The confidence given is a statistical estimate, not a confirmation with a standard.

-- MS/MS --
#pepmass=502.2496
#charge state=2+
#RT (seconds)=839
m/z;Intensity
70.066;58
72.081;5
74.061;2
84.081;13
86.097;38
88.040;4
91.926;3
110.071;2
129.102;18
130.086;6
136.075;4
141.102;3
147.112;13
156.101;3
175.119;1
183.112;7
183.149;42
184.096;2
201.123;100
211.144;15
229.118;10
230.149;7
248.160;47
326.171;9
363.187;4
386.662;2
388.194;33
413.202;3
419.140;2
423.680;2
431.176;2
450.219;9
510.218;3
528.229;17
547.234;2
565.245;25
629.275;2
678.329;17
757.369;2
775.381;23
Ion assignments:
mz,ion
147.112,y1 +K
248.160,y2 +T
363.187,y3 +D
450.219,y4 +S
565.245,y5 +D
678.329,y6 +I
775.381,y7 +P
388.194,y7²⁺
229.118,b2 +DL
326.171,b3 +P
129.102,y1-H2O
130.086,y1-NH3
230.149,y2-H2O
547.234,y5-H2O
757.369,y7-H2O
88.040,a1
201.123,a2
183.149,internal LP-CO
211.144,internal LP
413.202,internal PIDS
419.140,internal DSDT
431.176,internal IDSD
528.229,internal PIDSD
629.275,internal PIDSDT
70.066,imm. P
74.061,imm. T
84.081,imm. K-NH3
86.097,imm. L/I
Sequence: DLPIDSDTK, probability 0.99
Mods: none | Formula: C42H70N10O18 | Monoisotopic mass: 1002.4870 Da | Error: -2.3 ppm | Intensity explained: 93% | Bonds covered: 7 of 8 | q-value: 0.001 | Taxon: Acetivibrio thermocellus | Observed mass: 1002.485 Da | Order taken from the database: D1-L2

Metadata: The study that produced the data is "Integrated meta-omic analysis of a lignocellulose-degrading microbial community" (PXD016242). Sample details: organism: SEM1b microbial consortium (Ruminiclostridium thermocellum, Coprothermobacter proteolyticus, Methanothermobacter thermautotrophicus and others); material: cells from culture; medium: spruce cellulose medium; time: 18 h. Protease for the digest: trypsin. The peptide ions were fragmented by HCD; the mass spectrometer was Q Exactive.